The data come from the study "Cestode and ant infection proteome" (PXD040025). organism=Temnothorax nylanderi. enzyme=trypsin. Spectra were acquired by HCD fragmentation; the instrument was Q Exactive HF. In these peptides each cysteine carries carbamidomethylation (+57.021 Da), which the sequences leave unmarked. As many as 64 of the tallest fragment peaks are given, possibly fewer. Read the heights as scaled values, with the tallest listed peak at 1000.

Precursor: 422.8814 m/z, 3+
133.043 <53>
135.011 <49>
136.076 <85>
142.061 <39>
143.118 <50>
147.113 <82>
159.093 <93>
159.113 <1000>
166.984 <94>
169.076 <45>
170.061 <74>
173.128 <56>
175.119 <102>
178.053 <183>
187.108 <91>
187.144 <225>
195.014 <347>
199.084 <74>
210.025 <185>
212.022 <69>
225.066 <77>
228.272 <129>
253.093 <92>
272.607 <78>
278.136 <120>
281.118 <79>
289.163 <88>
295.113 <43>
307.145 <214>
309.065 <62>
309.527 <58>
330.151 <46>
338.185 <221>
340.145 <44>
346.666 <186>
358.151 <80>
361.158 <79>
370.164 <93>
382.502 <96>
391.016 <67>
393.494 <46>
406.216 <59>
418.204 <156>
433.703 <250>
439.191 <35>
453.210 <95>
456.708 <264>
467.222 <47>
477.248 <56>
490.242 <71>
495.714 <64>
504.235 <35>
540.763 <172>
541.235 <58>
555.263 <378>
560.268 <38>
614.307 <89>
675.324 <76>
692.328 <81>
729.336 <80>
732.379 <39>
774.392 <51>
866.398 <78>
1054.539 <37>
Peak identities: 133.043 imm C(cam), 147.113 y(1), 159.113 a(2), 187.108 b(2), 307.145 y(2), 406.216 y(3), 433.703 y(7)++, 467.222 int(TLHD), 477.248 y(4), 490.242 y(8)++, 540.763 y(9)++, 614.307 y(5), 729.336 y(6), 866.398 y(7)
Ranking:
  SVTLHDHAVCK: very strong, 99%
Modifications: only the fixed ones
Explained intensity: 32%
Bonds covered: 9 of 10
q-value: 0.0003
Source protein: E1 ubiquitin-activating enzyme (LOC112451892, A0A6J1PDP3)
Residues: 119-129
Neutral mass: 1265.622 Da